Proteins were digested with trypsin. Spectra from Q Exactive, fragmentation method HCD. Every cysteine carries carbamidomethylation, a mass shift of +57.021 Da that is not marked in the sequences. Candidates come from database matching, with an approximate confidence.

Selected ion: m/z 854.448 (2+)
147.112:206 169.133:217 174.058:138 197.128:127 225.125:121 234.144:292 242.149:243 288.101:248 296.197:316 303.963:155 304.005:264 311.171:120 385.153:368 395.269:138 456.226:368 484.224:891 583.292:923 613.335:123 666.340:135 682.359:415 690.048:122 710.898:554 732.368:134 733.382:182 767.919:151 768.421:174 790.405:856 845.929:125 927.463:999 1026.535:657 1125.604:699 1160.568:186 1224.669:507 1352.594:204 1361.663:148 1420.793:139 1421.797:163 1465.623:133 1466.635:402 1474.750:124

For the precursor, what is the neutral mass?
M = (m/z − 1.00728) × 2 = 1706.881 Da.

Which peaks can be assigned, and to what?
147.112 (y1); 234.144 (y2); 733.382 (y8); 790.405 (y9); 927.463 (y10); 1026.535 (y11); 1125.604 (y12); 1224.669 (y13); 1420.793 (y15); 710.898 (y15^2); 767.919 (y16^2); 174.058 (b1); 288.101 (b2); 385.153 (b3); 484.224 (b4); 583.292 (b5); 682.359 (b6); 1361.663 (b14); 1474.750 (b15); 456.226 (a4); 845.929 (precursor-NH3^2); 169.133 (PV-CO internal); 197.128 (PV internal); 296.197 (PVV internal); 311.171 (NPV internal); 768.421 (y16^2 isotope); 1421.797 (y15 isotope)

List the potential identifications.
[Acetyl]-MNPVVVVHGGGASNISK
Assignment confidence: 99%
Other possibilities: nothing close

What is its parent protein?
Isoaspartyl peptidase/L-asparaginase (ASRGL1, Q32LE5), residues 1 to 17.

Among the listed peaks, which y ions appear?
y1, y2, y8, y9, y10, y11, y12, y13, y15 and y16.